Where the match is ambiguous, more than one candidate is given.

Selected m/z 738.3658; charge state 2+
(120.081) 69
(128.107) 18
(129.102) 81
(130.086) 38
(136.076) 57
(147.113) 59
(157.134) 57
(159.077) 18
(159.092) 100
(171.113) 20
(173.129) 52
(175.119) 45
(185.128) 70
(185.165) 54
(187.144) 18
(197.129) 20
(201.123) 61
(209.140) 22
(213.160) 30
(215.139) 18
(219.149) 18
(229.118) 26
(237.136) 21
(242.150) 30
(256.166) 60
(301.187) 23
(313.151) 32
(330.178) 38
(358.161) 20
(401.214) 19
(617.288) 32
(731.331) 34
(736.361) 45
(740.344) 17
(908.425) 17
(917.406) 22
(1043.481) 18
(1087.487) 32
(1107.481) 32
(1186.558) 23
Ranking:
1. ALALDC(cam)EM(ox)VGVGPK, probability 90%
Chemical formula: C62H106N16O21S2
Calculated mass: 1474.7160 Da
Precursor error: +0.7 ppm
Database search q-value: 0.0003
Fragment annotation: {"129.10": "y1-H2O", "130.09": "y1-NH3", "147.11": "y1", "157.13": "a2", "185.13": "b2", "256.17": "b3", "301.19": "y3", "1043.48": "y10-CH4SO", "1107.48": "y10"}

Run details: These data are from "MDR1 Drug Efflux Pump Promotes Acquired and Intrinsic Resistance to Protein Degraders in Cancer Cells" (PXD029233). The biological material was derived from Homo sapiens. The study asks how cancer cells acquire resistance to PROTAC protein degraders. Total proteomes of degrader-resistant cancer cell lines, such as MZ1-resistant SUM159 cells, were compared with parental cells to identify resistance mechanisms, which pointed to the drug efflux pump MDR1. Conditions of this sample: strain: SUM159; material: cancer cells; resistance: MZ1-resistant; extract: total proteome. Peptides were generated by digestion with trypsin. The fragments were produced by HCD.